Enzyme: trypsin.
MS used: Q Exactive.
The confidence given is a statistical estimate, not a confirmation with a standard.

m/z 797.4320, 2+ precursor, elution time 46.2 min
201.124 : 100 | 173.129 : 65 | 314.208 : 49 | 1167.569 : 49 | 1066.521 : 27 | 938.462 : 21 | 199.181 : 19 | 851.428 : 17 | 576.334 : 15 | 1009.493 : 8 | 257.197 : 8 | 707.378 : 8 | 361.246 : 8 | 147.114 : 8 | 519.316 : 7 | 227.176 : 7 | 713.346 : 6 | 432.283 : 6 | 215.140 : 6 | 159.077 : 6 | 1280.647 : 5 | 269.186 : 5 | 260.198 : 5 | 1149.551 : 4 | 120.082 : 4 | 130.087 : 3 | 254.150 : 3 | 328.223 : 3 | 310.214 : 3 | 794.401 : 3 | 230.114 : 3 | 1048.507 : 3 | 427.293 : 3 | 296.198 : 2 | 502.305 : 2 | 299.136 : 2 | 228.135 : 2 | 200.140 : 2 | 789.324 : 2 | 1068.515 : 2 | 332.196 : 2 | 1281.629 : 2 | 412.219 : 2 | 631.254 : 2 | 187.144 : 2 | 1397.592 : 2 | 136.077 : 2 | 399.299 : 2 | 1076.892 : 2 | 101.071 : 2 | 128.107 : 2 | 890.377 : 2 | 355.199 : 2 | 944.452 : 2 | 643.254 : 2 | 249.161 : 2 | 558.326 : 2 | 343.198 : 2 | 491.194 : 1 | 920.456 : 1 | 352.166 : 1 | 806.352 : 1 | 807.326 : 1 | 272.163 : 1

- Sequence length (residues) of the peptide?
  It has 17 residues.

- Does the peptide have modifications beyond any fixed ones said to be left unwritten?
  Nope.

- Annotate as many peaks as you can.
  147.114 = y1 +K | 260.198 = y2 +L | 361.246 = y3 +T | 432.283 = y4 +A | 519.316 = y5 +S | 576.334 = y6 +G | 707.378 = y7 +M | 794.401 = y8 +S | 851.428 = y9 +G | 938.462 = y10 +S | 1009.493 = y11 +A | 1066.521 = y12 +G | 1167.569 = y13 +T | 1280.647 = y14 +I | 201.124 = b2 +TV | 314.208 = b3 +L | 427.293 = b4 +I | 130.087 = y1-NH3 | 558.326 = y6-H2O | 920.456 = y10-H2O | 1048.507 = y12-H2O | 1149.551 = y13-H2O | 296.198 = b3-H2O | 173.129 = a2 | 399.299 = a4 | 159.077 = internal TG | 187.144 = internal IT-CO | 199.181 = internal LI-CO | 215.140 = internal IT | 227.176 = internal LI | 230.114 = internal TGA | 254.150 = internal ITG-H2O | 272.163 = internal ITG | 310.214 = internal LIT-H2O | 328.223 = internal LIT | 343.198 = internal ITGA

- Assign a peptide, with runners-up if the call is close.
  TVLITGASGSMGSATLK (secure, 99%)

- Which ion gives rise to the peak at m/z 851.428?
  m/z 851.428 corresponds to y9, i.e. the last 9 residues (GSMGSATLK), charge 1+.

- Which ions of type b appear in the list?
  b2, b3 and b4.

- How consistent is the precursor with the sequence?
  The mass error is +3.2 ppm, as the calculated m/z is 797.4295.